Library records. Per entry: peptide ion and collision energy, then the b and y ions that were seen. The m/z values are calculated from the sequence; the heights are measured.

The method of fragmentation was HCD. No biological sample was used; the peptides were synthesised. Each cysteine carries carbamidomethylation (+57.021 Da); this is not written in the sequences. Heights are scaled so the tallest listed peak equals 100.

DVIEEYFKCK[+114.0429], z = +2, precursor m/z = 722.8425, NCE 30
<peaks>
215.103 100 <b2>
261.156 25 <y1>
328.187 38 <b3>
421.186 35 <y2>
457.229 25 <b4>
549.281 53 <y3>
559.253 6 <y7++>
586.272 16 <b5>
615.795 16 <y8++>
696.350 62 <y4>
749.335 7 <b6>
859.413 77 <y5>
988.456 74 <y6>
1117.498 76 <y7>
1184.529 12 <b9>
1230.582 21 <y8>
</peaks>

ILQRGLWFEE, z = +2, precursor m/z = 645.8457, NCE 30
<peaks>
148.060 42 <y1>
227.175 14 <b2>
355.234 2 <b3>
424.171 17 <y3>
434.264 12 <b7++>
507.798 15 <b8++>
511.335 11 <b4>
568.357 6 <b5>
572.319 8 <b9++>
610.251 4 <y4>
681.441 48 <b6>
867.520 100 <b7>
936.457 7 <y7>
1014.588 70 <b8>
1064.516 29 <y8>
1143.631 26 <b9>
1177.600 11 <y9>
</peaks>

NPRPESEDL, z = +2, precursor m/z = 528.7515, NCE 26
<peaks>
132.102 43 <y1>
212.103 1 <b2>
247.129 67 <y2>
297.653 1 <b5++>
341.169 3 <b6++>
368.204 27 <b3>
376.171 2 <y3>
405.691 8 <b7++>
463.203 62 <y4>
471.730 14 <y8++>
594.299 20 <b5>
681.331 17 <b6>
689.299 17 <y6>
810.374 78 <b7>
845.400 7 <y7>
925.401 100 <b8>
942.453 5 <y8>
</peaks>